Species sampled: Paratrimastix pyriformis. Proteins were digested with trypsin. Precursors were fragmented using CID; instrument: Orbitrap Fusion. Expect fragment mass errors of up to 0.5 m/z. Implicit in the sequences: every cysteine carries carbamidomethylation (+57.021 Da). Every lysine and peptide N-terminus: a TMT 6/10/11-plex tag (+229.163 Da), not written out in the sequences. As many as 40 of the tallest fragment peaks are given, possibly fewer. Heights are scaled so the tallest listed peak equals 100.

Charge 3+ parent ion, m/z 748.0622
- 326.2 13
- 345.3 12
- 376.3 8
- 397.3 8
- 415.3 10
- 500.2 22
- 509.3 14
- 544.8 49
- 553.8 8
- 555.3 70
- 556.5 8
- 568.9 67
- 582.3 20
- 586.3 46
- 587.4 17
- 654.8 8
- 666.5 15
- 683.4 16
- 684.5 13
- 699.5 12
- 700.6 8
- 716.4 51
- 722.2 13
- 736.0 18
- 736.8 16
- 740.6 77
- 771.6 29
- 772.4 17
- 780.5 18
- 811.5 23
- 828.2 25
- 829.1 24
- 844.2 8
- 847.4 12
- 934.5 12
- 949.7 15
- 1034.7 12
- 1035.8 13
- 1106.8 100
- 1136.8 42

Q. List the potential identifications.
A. GFYSYSTAPEVAGQPIGLR
Chance of being right: 99%
Other possibilities: none

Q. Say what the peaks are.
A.
345.3: y3 +GLR
555.3: y5 +PI
683.4: y6 +Q
740.6: y7 +G
811.5: y8 +A
1136.8: y11 +PEV
568.9: y11^2
654.8: y13^2 +TA
847.4: b5
934.5: b6 +S
1106.8: b8 +TA
553.8: b8^2
716.4: b11^2 +PEV
949.7: b16^2
1034.7: b18^2 +GL
666.5: y6-17 or b4-18
556.5: y5+i

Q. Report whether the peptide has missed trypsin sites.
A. The peptide contains none.